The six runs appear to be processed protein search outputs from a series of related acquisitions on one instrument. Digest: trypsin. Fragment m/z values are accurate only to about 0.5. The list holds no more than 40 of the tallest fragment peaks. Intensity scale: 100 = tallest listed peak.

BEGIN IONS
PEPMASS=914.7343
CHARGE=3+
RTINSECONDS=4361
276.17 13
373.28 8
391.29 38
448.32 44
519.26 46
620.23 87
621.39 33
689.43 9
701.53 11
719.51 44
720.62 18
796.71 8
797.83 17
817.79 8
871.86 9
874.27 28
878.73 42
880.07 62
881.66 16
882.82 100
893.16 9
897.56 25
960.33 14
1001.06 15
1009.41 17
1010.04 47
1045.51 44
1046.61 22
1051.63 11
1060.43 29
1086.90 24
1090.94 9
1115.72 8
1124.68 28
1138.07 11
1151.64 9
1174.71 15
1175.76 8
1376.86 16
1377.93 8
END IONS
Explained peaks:
* 882.82 = y8
* 620.23 = y6
* 519.26 = y5
* 1045.51 = y9
* 448.32 = y4
* 719.51 = y7
* 391.29 = y3
* 621.39 = y6 isotope
* 1046.61 = y9 isotope
* 720.62 = y7 isotope
* 1376.86 = y12
* 1174.71 = y10
* 276.17 = y2
* 701.53 = y7-H2O
* 1175.76 = y10 isotope
* 796.71 = y14²⁺
* 1377.93 = y12 isotope
* 373.28 = y3-H2O
Best match: ILFINNC(cam)QM(ox)TDDSEYYVTAGDEK (99%)
Molecular formula: C117H176N28O44S2
Calculated mass: 2741.1837 Da
Intensity explained: 56%
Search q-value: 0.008
Residues the ladder does not order: I1-M9, T10-D11, D12-S13, E22-K23